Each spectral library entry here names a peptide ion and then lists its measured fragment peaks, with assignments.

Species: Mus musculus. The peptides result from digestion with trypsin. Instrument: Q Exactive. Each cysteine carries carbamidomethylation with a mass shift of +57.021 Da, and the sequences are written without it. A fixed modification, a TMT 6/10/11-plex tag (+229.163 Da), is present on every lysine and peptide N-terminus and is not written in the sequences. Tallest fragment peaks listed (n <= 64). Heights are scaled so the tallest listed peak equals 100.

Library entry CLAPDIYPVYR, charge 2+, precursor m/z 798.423
133.086: 53,
136.076: 25 "immonium Y",
155.071: 12,
175.119: 31 "y1",
177.114: 9,
197.129: 8 "PV internal",
229.169: 8,
230.171: 100 "intact tag",
243.123: 9,
287.150: 11,
321.158: 18 "y2-NH3",
338.183: 12 "y2",
362.207: 21 "a1",
376.276: 29,
390.202: 64 "b1",
398.203: 13,
413.369: 9,
433.300: 22,
475.290: 15 "a2",
478.726: 9,
503.286: 57 "b2",
517.277: 22 "y4-NH3",
534.305: 19 "y4",
539.339: 10,
574.322: 87 "b3",
633.344: 10,
786.403: 62 "b5",
789.448: 20,
790.426: 10,
810.450: 83 "y6",
822.635: 11,
899.489: 26 "b6",
956.588: 17,
1022.535: 66 "y8",
1062.540: 31 "b7",
1093.566: 22 "y9",
1163.630: 14,
1206.646: 30 "y10",
1366.694: 11,
1436.774: 11,
1437.729: 25,
1438.744: 50,
1439.742: 52,
1547.398: 12
Certainty: firm

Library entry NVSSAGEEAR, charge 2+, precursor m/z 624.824
102.055: 6 "immonium E",
149.045: 10,
158.092: 6 "y1-NH3",
167.055: 31,
175.119: 15 "y1",
221.084: 30,
225.043: 71,
227.022: 10,
229.130: 6 "y2-NH3",
230.169: 26 "intact tag",
239.095: 100,
246.156: 47 "y2",
248.181: 6,
272.191: 5,
295.102: 26,
299.061: 42,
313.114: 12,
318.791: 9,
336.802: 6,
344.214: 19 "b1",
363.790: 7,
369.122: 15,
375.199: 8 "y3",
381.803: 5,
395.146: 7,
408.789: 5,
425.733: 7,
440.727: 5,
442.739: 7,
443.282: 10 "b2",
453.727: 6,
467.721: 5,
506.156: 6,
514.134: 5,
522.659: 6,
530.311: 10 "b3",
533.121: 11,
533.611: 5,
536.636: 5,
554.667: 5,
555.663: 6,
571.815: 5,
574.610: 5,
578.667: 8,
584.589: 9,
586.596: 10,
597.587: 5,
601.587: 8,
602.592: 18,
615.820: 12 "parent-H2O^2+",
617.342: 7 "b4",
642.694: 6,
688.376: 7 "b5",
806.362: 13 "y8",
874.442: 16 "b7",
875.435: 6,
905.435: 6 "y9",
1003.482: 20 "b8",
1074.507: 6 "b9",
1090.520: 6,
1091.509: 20,
1092.530: 22,
1093.518: 20,
1095.510: 7
Certainty: firm